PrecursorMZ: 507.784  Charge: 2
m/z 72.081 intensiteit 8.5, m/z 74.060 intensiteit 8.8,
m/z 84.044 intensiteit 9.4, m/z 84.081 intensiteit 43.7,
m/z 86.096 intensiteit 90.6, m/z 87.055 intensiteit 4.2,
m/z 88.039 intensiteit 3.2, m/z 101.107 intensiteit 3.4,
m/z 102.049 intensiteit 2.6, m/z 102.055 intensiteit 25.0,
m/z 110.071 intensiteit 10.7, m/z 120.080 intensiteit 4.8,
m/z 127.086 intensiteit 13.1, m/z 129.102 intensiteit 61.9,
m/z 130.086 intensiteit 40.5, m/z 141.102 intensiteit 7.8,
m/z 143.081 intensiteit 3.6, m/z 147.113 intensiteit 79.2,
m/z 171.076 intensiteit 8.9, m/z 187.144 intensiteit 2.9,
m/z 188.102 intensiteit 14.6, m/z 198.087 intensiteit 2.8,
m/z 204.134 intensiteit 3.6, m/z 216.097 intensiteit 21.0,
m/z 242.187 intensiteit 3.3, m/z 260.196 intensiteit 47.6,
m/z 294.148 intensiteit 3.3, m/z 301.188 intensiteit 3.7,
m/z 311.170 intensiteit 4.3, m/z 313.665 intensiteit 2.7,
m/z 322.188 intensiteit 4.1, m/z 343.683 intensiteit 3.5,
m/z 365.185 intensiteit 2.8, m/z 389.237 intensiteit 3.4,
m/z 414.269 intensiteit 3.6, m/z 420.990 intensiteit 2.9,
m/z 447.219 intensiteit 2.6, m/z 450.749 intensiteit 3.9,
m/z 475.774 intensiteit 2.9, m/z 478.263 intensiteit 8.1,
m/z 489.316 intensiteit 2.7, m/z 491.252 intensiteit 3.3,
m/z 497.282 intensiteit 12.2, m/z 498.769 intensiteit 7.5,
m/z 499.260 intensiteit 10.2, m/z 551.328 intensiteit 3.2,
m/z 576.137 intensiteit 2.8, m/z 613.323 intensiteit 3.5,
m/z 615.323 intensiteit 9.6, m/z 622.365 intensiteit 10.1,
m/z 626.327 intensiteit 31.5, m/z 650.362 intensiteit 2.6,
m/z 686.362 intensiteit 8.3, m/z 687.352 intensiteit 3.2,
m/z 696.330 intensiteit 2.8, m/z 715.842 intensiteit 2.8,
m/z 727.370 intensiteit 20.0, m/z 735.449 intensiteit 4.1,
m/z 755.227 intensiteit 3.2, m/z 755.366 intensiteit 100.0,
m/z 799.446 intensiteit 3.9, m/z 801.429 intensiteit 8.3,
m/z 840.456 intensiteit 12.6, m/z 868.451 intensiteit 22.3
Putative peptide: [Carbamidomethyl]-RPSVEEIK
Estimated probability: 80%
Competing matches: other, 20%
Observed mass: 1013.553 Da
Matched peaks:
m/z 72.081 intensiteit 8.5 <imm. V>, m/z 74.060 intensiteit 8.8 <?>,
m/z 84.044 intensiteit 9.4 <imm. E-H2O>, m/z 84.081 intensiteit 43.7 <imm. K-NH3>,
m/z 86.096 intensiteit 90.6 <imm. L/I>, m/z 87.055 intensiteit 4.2 <?>,
m/z 88.039 intensiteit 3.2 <?>, m/z 101.107 intensiteit 3.4 <imm. K>,
m/z 102.049 intensiteit 2.6 <?>, m/z 102.055 intensiteit 25.0 <imm. E>,
m/z 110.071 intensiteit 10.7 <?>, m/z 120.080 intensiteit 4.8 <?>,
m/z 127.086 intensiteit 13.1 <?>, m/z 129.102 intensiteit 61.9 <y1-H2O>,
m/z 130.086 intensiteit 40.5 <y1-NH3>, m/z 141.102 intensiteit 7.8 <?>,
m/z 143.081 intensiteit 3.6 <?>, m/z 147.113 intensiteit 79.2 <y1>,
m/z 171.076 intensiteit 8.9 <?>, m/z 187.144 intensiteit 2.9 <?>,
m/z 188.102 intensiteit 14.6 <?>, m/z 198.087 intensiteit 2.8 <?>,
m/z 204.134 intensiteit 3.6 <?>, m/z 216.097 intensiteit 21.0 <?>,
m/z 242.187 intensiteit 3.3 <y2-H2O>, m/z 260.196 intensiteit 47.6 <y2>,
m/z 294.148 intensiteit 3.3 <?>, m/z 301.188 intensiteit 3.7 <?>,
m/z 311.170 intensiteit 4.3 <?>, m/z 313.665 intensiteit 2.7 <b5++>,
m/z 322.188 intensiteit 4.1 <?>, m/z 343.683 intensiteit 3.5 <?>,
m/z 365.185 intensiteit 2.8 <?>, m/z 389.237 intensiteit 3.4 <y3>,
m/z 414.269 intensiteit 3.6 <?>, m/z 420.990 intensiteit 2.9 <?>,
m/z 447.219 intensiteit 2.6 <?>, m/z 450.749 intensiteit 3.9 <?>,
m/z 475.774 intensiteit 2.9 <?>, m/z 478.263 intensiteit 8.1 <?>,
m/z 489.316 intensiteit 2.7 <?>, m/z 491.252 intensiteit 3.3 <?>,
m/z 497.282 intensiteit 12.2 <b4>, m/z 498.769 intensiteit 7.5 <?>,
m/z 499.260 intensiteit 10.2 <?>, m/z 551.328 intensiteit 3.2 <?>,
m/z 576.137 intensiteit 2.8 <?>, m/z 613.323 intensiteit 3.5 <?>,
m/z 615.323 intensiteit 9.6 <?>, m/z 622.365 intensiteit 10.1 <?>,
m/z 626.327 intensiteit 31.5 <b5>, m/z 650.362 intensiteit 2.6 <?>,
m/z 686.362 intensiteit 8.3 <?>, m/z 687.352 intensiteit 3.2 <y6-NH3>,
m/z 696.330 intensiteit 2.8 <?>, m/z 715.842 intensiteit 2.8 <?>,
m/z 727.370 intensiteit 20.0 <a6>, m/z 735.449 intensiteit 4.1 <?>,
m/z 755.227 intensiteit 3.2 <?>, m/z 755.366 intensiteit 100.0 <b6>,
m/z 799.446 intensiteit 3.9 <?>, m/z 801.429 intensiteit 8.3 <y7>,
m/z 840.456 intensiteit 12.6 <a7>, m/z 868.451 intensiteit 22.3 <b7>

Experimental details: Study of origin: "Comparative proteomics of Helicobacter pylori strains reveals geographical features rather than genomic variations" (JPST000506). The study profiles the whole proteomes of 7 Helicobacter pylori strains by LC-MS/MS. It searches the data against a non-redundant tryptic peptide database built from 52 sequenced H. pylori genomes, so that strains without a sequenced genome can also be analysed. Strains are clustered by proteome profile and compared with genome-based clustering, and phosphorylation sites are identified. Digestion: trypsin.